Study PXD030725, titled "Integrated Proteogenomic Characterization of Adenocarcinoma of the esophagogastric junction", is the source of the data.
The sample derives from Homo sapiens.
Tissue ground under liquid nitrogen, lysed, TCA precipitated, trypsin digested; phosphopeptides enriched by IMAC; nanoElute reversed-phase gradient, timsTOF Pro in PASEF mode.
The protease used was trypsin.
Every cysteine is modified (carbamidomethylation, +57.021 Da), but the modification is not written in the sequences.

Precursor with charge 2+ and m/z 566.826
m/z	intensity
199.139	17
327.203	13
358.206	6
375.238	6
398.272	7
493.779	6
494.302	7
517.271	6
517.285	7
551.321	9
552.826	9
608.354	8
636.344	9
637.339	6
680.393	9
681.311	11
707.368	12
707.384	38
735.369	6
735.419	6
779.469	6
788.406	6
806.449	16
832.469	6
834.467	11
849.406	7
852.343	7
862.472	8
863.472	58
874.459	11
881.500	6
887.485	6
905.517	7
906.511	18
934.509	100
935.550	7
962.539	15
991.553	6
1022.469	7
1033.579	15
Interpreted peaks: [(636.34, "y6"), (707.38, "y7"), (806.45, "y8"), (863.47, "y9"), (934.51, "y10"), (1033.58, "y11"), (327.20, "b4"), (493.78, "b11++")]
Suggested sequence: VVAGVAN[Ammonia-loss]ALAHK
Match confidence: 0.65
Measured neutral mass: 1131.637 Da